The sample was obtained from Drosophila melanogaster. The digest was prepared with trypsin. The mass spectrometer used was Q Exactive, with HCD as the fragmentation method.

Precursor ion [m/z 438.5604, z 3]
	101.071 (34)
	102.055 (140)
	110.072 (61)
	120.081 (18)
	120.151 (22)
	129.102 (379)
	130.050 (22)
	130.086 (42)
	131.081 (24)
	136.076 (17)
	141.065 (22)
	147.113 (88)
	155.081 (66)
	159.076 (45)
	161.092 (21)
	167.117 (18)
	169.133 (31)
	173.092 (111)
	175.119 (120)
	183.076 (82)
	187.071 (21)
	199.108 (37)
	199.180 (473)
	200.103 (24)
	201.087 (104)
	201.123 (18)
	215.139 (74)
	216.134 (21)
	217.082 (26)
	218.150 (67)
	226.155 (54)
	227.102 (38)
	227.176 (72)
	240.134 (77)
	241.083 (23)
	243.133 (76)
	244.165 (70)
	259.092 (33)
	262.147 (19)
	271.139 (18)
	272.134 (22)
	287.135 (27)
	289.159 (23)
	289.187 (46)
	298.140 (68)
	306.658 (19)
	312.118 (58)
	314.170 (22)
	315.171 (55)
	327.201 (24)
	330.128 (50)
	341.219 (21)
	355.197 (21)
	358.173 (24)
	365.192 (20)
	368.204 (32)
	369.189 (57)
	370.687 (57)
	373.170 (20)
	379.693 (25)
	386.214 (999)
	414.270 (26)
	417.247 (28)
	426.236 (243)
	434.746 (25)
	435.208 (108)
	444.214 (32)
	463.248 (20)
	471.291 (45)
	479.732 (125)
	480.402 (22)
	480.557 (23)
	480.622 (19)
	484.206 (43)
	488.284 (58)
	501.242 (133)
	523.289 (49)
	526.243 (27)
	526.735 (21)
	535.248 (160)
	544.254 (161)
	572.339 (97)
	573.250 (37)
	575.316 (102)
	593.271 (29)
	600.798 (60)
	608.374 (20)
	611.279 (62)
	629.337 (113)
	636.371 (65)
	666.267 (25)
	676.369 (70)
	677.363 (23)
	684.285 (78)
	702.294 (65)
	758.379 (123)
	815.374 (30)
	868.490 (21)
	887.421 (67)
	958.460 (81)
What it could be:
- LIEAEEKDPNR (0.99)
Elemental formula: C55H92N16O21
Theoretical neutral mass: 1312.6623 Da
Error: -2.2 ppm
Matched intensity: 56%
Bond coverage: 10 of 10
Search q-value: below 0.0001
Measured neutral mass: 1312.659 Da
Order not fixed by the main ion series: none
Assigned peaks: y1 +R 175.119, y2 +N 289.159, y3 +P 386.214, y4 +D 501.242, y5 +K 629.337, y5²⁺ 315.171, y6 +E 758.379, y6²⁺ 379.693, y7 +E 887.421, y7²⁺ 444.214, y8 +A 958.460, y8²⁺ 479.732, y9²⁺ +E 544.254, y10²⁺ +I 600.798, b2 +LI 227.176, y2-NH3 272.134, y3-H2O 368.204, y3-NH3 369.189, y5-NH3²⁺ 306.658, y6-H2O²⁺ 370.687, y7-H2O²⁺ 435.208, y9-H2O²⁺ 535.248, a2 199.180, EA-CO internal 173.092, EA-H2O internal 183.076, EA internal 201.087, IE-CO internal 215.139, EE-H2O internal 241.083, IE internal 243.133, EE internal 259.092, EAE-H2O internal 312.118, IEA internal 314.170, EAE internal 330.128, EKD internal 373.170, E immonium 102.055